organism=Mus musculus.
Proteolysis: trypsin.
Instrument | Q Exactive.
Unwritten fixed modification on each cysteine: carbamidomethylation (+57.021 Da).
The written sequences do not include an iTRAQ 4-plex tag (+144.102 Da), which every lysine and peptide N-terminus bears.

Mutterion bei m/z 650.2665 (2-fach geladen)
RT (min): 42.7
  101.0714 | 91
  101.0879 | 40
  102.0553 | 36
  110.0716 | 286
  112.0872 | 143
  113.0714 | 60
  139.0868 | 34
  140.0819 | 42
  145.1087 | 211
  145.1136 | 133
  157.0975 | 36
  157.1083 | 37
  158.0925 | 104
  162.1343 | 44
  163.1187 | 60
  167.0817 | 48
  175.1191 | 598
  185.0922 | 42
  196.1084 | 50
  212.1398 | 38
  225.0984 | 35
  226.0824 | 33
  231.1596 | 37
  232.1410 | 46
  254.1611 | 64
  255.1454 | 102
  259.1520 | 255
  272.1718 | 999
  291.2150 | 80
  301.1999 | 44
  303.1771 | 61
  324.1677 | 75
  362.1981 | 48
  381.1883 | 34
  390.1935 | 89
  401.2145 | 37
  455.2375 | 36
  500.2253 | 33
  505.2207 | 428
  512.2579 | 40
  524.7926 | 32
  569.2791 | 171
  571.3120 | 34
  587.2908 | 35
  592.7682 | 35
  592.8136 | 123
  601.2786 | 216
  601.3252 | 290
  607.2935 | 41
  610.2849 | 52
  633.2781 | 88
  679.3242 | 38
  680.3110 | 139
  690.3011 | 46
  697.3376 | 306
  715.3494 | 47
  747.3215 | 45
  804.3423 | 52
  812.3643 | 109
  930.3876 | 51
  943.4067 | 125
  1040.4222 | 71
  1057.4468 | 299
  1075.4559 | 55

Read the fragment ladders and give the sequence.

The precursor is at m/z 650.2665, its charge is 2+, and its neutral mass is 1298.518 Da.

b ions read from the N-terminal end; the starting point is a proton (1.007):
b1 259.1520: +258.1447 = N with the terminal +144.10
b2 390.1935: +131.0415 = M
b3 505.2207: +115.0272 = D
b4 633.2781: +128.0574 = Q
b5 690.3011: +57.0230 = G
b6 747.3215: +57.0204 = G
b7 804.3423: +57.0208 = G
What remains between the final b ion and the whole peptide (MH+, less water)? 477.17 = an unread stretch

Reading, N- to C-terminus: NMDQGGG[477.17 Da] (unresolved stretches are given as masses).

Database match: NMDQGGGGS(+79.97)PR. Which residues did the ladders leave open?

Gap 477.17 -> GS(+79.97)PR (477.174)
Whole peptide: calculated 1298.520 Da, measured 1298.518.

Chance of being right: 99%
Fragment matches: 101.07: imm Q; 112.09: imm R-NH3; 145.11: intact tag; 157.11: y1-H2O; 158.09: y1-NH3; 175.12: y1; 231.16: a1; 254.16: y2-H2O; 255.15: y2-NH3; 259.15: b1; 272.17: y2; 362.20: a2; 390.19: b2; 455.24: y5-H3PO4; 505.22: b3; 512.26: y6-H3PO4; 569.28: y7-H3PO4; 601.28: p-H3PO4++; 633.28: b4; 690.30: b5; 697.34: y8-H3PO4; 747.32: b6; 804.34: b7; 812.36: y9-H3PO4; 930.39: b9-H3PO4; 943.41: y10-H3PO4